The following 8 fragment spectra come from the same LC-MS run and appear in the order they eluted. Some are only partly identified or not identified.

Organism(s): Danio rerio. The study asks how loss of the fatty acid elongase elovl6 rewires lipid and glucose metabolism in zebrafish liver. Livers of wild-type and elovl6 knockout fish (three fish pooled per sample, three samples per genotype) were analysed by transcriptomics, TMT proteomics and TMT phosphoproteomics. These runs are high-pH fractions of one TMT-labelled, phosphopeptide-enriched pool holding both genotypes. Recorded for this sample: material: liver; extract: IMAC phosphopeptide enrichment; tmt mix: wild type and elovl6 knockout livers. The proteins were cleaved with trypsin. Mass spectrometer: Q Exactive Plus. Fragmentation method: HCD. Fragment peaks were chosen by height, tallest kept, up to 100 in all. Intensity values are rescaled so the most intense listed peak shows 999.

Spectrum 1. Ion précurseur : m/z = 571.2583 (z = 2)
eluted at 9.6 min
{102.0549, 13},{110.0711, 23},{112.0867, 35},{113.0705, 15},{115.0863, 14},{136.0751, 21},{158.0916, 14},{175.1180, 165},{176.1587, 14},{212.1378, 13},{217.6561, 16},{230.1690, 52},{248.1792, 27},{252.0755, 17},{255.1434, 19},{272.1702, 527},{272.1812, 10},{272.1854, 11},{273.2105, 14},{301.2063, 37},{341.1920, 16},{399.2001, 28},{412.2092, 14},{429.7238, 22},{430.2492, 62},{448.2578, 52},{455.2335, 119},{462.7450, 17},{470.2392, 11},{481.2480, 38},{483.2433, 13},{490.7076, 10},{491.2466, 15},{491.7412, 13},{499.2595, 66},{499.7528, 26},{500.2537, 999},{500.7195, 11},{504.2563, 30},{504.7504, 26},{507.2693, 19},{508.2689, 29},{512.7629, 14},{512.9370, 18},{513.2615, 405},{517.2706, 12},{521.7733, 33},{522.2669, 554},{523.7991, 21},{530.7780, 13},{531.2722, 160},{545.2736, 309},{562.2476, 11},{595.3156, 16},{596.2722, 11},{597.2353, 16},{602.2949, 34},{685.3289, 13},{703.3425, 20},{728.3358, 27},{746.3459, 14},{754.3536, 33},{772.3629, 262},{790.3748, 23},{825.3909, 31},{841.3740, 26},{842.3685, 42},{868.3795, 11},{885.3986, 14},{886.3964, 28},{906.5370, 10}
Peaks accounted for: E immonium = 102.05, R-NH3 immonium = 112.09, tag ion = 230.17, y2-NH3 = 255.14, y2 = 272.17, a1 = 273.21, b1 = 301.21, b2 = 430.25, y5-H3PO4 = 499.26, precursor-H3PO4++ = 522.27, b3 = 545.27, precursor-H2O++ = 562.25, y5 = 597.24, b6-H3PO4 = 772.36
Best match: (tmt)-AEDS(ph)SARP
Confidence: 60%
Also possible: (tmt)-AEDSS(ph)ARP, probability 35%
Localization is not certain.

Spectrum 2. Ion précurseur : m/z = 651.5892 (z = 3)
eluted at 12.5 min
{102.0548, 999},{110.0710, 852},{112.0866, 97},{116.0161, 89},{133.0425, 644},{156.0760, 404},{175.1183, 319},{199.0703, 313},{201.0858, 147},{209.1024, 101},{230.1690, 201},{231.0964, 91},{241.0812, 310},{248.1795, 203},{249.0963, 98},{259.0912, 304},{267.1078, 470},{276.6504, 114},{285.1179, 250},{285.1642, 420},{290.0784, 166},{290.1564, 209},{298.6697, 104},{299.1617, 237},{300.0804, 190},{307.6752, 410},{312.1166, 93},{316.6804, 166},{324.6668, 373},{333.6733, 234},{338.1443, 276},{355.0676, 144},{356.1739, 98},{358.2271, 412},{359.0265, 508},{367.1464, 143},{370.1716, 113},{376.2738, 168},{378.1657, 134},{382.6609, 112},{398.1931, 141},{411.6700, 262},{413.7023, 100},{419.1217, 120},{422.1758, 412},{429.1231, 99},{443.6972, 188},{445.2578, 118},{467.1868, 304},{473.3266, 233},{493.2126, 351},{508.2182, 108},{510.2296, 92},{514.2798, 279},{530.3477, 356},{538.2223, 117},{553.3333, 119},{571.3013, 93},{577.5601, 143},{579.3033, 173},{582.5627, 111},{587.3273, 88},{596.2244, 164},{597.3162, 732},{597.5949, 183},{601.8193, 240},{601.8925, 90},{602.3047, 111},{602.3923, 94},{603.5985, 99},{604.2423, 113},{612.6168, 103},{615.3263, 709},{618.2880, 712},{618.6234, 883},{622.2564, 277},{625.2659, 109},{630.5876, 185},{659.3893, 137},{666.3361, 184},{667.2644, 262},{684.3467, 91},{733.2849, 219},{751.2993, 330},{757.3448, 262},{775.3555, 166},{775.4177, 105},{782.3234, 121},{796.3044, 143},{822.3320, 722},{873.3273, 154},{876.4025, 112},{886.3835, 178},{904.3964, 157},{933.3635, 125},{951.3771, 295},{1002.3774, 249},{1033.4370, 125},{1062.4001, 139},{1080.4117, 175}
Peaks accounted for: E immonium = 102.05, H immonium = 110.07, C(cam) immonium = 133.04, y1 = 156.08, tag ion = 230.17, y2-H2O = 267.11, y2 = 285.12, internal EAH = 338.14, b1 = 358.23, y6-H2O++ = 367.15, y7++ = 411.67, internal C(cam)EE = 419.12, y3 = 422.18, b2 = 445.26, y8-H2O++ = 467.19, y4 = 493.21, b3-H3PO4 = 514.28, y5-H2O = 604.24, b4-H3PO4 = 615.33, y5 = 622.26, y6-H2O = 733.28, y6 = 751.30, b5-H3PO4 = 775.36, y7 = 822.33, b5 = 873.33, b6-H3PO4 = 904.40, y8-H2O = 933.36, y8 = 951.38, b6 = 1002.38, b7-H3PO4 = 1033.44, y9-H2O = 1062.40, y9 = 1080.41
Best match: (tmt)-QSS(ph)TC(cam)EEAEEAHEH
Confidence: 90%

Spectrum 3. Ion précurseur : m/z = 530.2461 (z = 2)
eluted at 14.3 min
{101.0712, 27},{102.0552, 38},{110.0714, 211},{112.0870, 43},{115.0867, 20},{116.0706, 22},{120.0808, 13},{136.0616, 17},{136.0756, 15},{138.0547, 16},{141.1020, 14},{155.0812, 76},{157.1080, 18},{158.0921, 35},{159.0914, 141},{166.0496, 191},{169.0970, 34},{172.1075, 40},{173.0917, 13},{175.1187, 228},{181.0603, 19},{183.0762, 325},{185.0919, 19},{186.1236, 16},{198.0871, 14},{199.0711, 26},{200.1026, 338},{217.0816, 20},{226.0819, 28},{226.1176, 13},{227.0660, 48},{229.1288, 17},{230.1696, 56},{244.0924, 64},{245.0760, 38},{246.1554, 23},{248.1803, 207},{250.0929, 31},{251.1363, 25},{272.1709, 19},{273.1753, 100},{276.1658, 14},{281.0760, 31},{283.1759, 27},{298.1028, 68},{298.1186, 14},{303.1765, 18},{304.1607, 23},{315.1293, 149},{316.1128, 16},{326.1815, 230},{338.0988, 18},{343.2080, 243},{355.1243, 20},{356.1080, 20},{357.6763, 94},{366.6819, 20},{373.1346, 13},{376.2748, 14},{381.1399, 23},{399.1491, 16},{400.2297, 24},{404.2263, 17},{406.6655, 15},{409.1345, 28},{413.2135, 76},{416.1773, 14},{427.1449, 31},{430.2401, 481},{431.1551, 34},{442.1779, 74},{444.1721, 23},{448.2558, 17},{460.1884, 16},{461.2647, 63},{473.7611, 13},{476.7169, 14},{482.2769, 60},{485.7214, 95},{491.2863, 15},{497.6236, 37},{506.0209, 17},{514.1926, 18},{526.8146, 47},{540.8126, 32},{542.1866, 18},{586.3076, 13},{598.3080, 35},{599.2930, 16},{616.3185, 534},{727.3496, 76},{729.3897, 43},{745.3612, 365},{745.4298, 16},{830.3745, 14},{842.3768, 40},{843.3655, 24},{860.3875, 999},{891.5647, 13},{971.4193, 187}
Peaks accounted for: Q immonium = 101.07, E immonium = 102.06, R-NH3 immonium = 112.09, internal PA-CO = 141.10, y1-H2O = 157.11, y1-NH3 = 158.09, W immonium = 159.09, internal PA = 169.10, a2 = 172.11, y1 = 175.12, b2-NH3 = 183.08, internal SP = 185.09, b2 = 200.10, internal DE-CO = 217.08, internal DE-H2O = 227.07, y2-NH3 = 229.13, internal QD = 244.09, internal DE = 245.08, y2 = 246.16, b3-NH3 = 298.10, b3 = 315.13, y3-NH3 = 326.18, y3 = 343.21, internal QDE-H2O = 355.12, internal QDE = 373.13, y4-NH3 = 413.21, a4 = 416.18, b4-NH3 = 427.14, y4 = 430.24, internal DEW = 431.16, b4 = 444.17, y8-H2O++ = 485.72, y5-H2O = 598.31, y5-NH3 = 599.29, y5 = 616.32, y6-H2O = 727.35, y6 = 745.36, y7-H2O = 842.38, y7-NH3 = 843.37, y7 = 860.39, y8-NH3 = 971.42
Best match: AQDEWSPAR
Confidence: 99%

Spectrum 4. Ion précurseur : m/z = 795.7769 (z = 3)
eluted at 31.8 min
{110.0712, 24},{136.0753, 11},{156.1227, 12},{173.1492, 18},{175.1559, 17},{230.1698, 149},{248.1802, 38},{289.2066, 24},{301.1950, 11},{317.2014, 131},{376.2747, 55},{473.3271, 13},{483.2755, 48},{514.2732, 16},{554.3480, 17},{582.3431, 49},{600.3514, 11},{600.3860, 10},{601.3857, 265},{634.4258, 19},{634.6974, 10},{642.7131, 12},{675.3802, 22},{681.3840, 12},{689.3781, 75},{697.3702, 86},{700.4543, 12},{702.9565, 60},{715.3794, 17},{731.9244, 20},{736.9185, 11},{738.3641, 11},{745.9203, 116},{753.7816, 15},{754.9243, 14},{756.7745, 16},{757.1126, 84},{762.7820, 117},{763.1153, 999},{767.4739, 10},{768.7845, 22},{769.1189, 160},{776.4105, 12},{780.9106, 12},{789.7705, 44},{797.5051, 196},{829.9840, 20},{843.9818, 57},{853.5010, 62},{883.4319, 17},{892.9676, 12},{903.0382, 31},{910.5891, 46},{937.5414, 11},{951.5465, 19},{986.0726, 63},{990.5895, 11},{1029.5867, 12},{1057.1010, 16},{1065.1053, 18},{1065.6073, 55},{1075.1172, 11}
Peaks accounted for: H immonium = 110.07, tag ion = 230.17, a1 = 289.21, y3++ = 301.20, b1 = 317.20, y1 = 376.27, b3-H3PO4 = 483.28, b4-H3PO4 = 582.34, y3 = 601.39, y7++ = 634.43, internal GEHK(tmt) = 681.38, b9-H3PO4++ = 689.38, b5-H3PO4 = 697.37, y4 = 700.45, y8++ = 702.96, b9++ = 738.36, b10-H3PO4++ = 745.92, precursor-H3PO4+++ = 763.12, y9++ = 767.47, precursor-H2O+++ = 789.77, y5 = 797.51, b12-H3PO4++ = 843.98, y11++ = 853.50, b7-H3PO4 = 883.43, b12++ = 892.97, y12++ = 903.04, y6 = 910.59, y13-H3PO4++ = 937.54, y14-H3PO4++ = 986.07
Best match: (tmt)-SPS(ph)VN(deam)GEHK(tmt)LPVPQK(tmt)
Confidence: 90%

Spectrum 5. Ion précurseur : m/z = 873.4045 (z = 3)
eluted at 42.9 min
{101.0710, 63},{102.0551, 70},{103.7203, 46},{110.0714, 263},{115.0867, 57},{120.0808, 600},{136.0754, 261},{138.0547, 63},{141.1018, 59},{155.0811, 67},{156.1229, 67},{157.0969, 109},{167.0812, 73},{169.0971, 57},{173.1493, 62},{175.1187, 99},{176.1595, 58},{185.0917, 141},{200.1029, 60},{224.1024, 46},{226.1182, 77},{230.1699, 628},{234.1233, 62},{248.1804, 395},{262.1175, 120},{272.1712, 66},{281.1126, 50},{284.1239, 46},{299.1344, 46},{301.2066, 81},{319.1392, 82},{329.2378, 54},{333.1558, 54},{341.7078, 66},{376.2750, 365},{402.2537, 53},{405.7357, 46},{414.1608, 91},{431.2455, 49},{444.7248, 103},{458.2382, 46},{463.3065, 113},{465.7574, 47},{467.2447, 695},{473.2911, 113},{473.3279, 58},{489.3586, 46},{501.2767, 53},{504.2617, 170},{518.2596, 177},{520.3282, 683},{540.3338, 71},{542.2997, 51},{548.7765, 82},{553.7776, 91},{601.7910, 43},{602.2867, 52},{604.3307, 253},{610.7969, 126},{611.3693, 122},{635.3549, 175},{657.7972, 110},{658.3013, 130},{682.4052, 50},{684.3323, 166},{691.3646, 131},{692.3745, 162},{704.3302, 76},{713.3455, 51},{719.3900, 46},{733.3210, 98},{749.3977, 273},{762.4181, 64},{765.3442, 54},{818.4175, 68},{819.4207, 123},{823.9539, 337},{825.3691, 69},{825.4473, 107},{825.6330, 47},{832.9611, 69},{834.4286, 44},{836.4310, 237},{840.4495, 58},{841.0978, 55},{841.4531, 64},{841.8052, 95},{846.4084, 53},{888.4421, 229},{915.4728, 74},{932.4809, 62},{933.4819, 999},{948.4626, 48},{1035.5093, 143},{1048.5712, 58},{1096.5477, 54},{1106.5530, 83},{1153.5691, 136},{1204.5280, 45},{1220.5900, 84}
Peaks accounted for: Q immonium = 101.07, F immonium = 120.08, Y immonium = 136.08, internal PS-CO = 157.10, internal PS-H2O = 167.08, internal PS = 185.09, tag ion = 230.17, internal NF-CO = 234.12, internal NF = 262.12, internal PSGG = 299.13, b1 = 301.21, internal NFG = 319.14, internal FAN = 333.16, y1 = 376.28, b2 = 402.25, internal PSGGN(deam) = 414.16, y8-H2O++ = 458.24, y2 = 463.31, y8++ = 467.24, b3 = 473.29, y3 = 520.33, y9++ = 548.78, b4 = 604.33, y4 = 635.35, b5 = 691.36, y5 = 692.37, y6 = 749.40, y7-H2O = 818.42, b6 = 819.42, y7 = 836.43, b7-H3PO4 = 888.44, y8-H2O = 915.47, y8 = 933.48, b8-H3PO4 = 1035.51, y9 = 1096.55, b9-H3PO4 = 1106.55, y10 = 1153.57, b9 = 1204.53, b10-H3PO4 = 1220.59
Best match: (tmt)-ATAMSQS(ph)FANFGYPSGGN(deam)GSK(tmt)
Confidence: 90%

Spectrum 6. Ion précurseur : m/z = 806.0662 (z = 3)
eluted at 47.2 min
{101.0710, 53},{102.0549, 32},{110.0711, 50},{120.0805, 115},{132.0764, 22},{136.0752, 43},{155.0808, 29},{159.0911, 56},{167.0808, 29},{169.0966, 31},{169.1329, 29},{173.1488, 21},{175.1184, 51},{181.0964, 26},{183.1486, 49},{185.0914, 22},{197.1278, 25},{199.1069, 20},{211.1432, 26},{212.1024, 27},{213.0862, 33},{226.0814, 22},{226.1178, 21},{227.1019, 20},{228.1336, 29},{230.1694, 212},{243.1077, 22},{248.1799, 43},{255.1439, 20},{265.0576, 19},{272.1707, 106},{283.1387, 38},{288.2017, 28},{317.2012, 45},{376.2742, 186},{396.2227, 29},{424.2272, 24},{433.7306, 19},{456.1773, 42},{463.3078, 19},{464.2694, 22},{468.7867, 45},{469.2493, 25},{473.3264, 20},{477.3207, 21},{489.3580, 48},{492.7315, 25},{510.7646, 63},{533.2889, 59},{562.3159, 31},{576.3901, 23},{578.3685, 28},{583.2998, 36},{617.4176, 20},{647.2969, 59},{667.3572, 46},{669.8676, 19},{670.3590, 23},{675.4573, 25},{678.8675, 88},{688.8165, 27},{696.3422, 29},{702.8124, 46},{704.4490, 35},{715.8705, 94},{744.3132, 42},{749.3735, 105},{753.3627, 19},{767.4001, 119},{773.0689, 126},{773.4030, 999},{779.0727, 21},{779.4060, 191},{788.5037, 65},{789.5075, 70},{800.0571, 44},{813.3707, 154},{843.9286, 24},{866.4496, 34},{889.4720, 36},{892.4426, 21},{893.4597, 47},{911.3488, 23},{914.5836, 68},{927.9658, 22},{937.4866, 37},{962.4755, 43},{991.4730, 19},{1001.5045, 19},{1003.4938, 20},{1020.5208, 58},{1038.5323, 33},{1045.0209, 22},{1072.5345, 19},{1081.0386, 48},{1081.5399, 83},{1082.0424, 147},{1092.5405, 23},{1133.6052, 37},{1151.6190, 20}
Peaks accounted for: no ion series assigned
Best match: unknown

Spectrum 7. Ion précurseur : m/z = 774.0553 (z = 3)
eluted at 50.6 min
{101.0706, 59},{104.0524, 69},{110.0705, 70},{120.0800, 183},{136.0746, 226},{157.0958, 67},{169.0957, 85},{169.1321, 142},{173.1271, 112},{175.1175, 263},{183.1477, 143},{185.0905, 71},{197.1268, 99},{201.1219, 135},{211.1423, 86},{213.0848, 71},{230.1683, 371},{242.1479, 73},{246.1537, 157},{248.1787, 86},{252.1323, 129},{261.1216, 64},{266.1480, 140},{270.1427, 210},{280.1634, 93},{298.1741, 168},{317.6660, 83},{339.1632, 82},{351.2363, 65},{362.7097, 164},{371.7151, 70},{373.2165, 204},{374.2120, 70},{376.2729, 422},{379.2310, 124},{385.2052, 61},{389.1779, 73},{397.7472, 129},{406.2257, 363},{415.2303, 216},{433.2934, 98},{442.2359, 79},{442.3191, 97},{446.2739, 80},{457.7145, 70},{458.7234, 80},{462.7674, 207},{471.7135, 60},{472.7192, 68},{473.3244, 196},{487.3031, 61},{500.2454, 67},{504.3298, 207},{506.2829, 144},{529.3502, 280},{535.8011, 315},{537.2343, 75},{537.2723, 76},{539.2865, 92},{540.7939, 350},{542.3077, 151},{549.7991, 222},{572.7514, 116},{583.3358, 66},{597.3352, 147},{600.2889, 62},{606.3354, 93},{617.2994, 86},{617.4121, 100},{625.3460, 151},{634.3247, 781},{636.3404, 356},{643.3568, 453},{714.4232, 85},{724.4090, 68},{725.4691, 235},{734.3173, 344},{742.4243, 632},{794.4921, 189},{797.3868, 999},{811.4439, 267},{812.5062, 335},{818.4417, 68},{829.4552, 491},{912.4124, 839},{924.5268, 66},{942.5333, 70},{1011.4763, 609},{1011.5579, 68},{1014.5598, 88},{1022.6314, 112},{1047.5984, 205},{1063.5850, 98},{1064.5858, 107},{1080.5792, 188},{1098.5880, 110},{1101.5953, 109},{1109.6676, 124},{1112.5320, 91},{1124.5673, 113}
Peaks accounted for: Q immonium = 101.07, Y immonium = 136.07, y1 = 175.12, tag ion = 230.17, y2 = 246.15, y5++ = 317.67, y3 = 374.21, internal PYQ = 389.18, y4 = 537.27, b4 = 542.31, y5-NH3 = 617.30, b5-H2O = 625.35, y5 = 634.32, b5 = 643.36, a6 = 714.42, b6-H2O = 724.41, b6 = 742.42, y6 = 797.39, b7-H2O = 811.44, b7 = 829.46, y7 = 912.41, b8-H2O = 924.53, b8 = 942.53, y8 = 1011.48, b9-H3PO4 = 1011.56, b10-H3PO4 = 1098.59, y9 = 1124.57
Best match: (tmt)-PSGATVSLS(ph)SLVDYPYQAR
Confidence: 85%
Also possible: (tmt)-PSGATVSLSS(ph)LVDYPYQAR, probability 15%
Localization is not certain.

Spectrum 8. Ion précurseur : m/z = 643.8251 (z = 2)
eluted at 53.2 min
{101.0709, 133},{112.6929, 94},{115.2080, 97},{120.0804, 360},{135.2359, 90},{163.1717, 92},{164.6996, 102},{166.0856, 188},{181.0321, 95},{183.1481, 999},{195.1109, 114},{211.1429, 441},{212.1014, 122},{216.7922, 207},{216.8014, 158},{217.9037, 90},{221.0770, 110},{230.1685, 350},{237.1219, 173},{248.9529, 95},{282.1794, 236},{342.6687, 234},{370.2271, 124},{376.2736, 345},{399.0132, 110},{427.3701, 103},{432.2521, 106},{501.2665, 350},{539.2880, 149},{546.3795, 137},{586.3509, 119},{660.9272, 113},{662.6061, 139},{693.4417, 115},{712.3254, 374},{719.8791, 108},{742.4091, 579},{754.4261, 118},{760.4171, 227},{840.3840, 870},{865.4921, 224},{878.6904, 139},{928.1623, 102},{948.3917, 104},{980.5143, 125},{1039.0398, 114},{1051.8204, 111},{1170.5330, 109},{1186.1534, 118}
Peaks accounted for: no ion series assigned
Best match: no reliable match